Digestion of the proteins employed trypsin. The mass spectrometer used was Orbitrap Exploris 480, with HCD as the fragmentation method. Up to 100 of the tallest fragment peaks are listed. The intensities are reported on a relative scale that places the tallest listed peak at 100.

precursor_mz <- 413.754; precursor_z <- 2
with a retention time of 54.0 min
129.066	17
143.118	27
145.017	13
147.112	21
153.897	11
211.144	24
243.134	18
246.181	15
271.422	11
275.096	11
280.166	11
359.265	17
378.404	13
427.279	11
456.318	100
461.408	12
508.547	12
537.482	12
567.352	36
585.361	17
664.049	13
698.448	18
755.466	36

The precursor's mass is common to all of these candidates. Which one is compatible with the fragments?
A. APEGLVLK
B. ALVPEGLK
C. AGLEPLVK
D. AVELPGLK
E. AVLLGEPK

(C)
The b and y ions that match come to 3 for A, 2 for B, 8 for C, 2 for D and 2 for E.

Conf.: 0.99
Assigned peaks: 147.11 y1 +K | 246.18 y2 +V | 359.27 y3 +L | 456.32 y4 +P | 585.36 y5 +E | 698.45 y6 +L | 755.47 y7 +G | 129.07 b2 +AG | 567.35 y5-H2O | 211.14 internal PL | 243.13 internal LE